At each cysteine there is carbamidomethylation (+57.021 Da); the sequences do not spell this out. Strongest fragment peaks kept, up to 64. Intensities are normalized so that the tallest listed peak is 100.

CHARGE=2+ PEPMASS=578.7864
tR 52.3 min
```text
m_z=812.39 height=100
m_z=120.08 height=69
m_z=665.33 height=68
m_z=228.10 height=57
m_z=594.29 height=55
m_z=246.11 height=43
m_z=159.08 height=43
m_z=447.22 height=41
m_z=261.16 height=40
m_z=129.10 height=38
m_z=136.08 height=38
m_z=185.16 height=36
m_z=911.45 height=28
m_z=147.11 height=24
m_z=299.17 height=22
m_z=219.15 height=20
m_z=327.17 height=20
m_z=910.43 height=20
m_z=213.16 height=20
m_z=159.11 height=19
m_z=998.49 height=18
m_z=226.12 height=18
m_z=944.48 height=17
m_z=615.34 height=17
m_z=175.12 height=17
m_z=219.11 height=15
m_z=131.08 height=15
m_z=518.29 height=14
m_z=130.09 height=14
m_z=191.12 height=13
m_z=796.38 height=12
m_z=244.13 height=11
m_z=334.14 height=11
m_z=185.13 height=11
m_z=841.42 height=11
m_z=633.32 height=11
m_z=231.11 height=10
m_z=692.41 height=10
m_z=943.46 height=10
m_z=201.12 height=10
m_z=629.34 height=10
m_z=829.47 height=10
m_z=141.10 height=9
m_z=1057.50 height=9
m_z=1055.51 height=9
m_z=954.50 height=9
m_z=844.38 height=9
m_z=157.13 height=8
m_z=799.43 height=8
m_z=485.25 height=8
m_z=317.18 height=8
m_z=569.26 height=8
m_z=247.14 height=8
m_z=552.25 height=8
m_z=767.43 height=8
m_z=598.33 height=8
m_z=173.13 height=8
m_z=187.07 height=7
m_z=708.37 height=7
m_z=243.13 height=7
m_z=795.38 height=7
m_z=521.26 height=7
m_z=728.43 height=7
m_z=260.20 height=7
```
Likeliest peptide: TGSVFAFGENK, probability 99%
Elemental formula: C52H77N13O17
Monoisotopic mass: 1155.5560 Da
Precursor neutral mass: 1155.558 Da
Residues whose order the peaks leave open: G8-E9
Marked peaks: y7 at 812.39, immonium F at 120.08, y6 at 665.33, b3-18 at 228.10, y5 at 594.29, b3 at 246.11, b2 at 159.08, y4 at 447.22, y2 at 261.16, y1-18 at 129.10, y8 at 911.45, y1 at 147.11, int. VF-28 at 219.15, b4-18 at 327.17, y9 at 998.49, int. FA at 219.11, a2 at 131.08, y1-17 at 130.09, int. FA-28 at 191.12, y2-17 at 244.13, int. FGE at 334.14, y10 at 1055.51, int. VF at 247.14, int. GE at 187.07

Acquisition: Sample species: Homo sapiens. Sample conditions: run type: fraction series; strain: HEK293; material: cells; dose: 25 µg peptide; fraction: 03. Fragmented using HCD.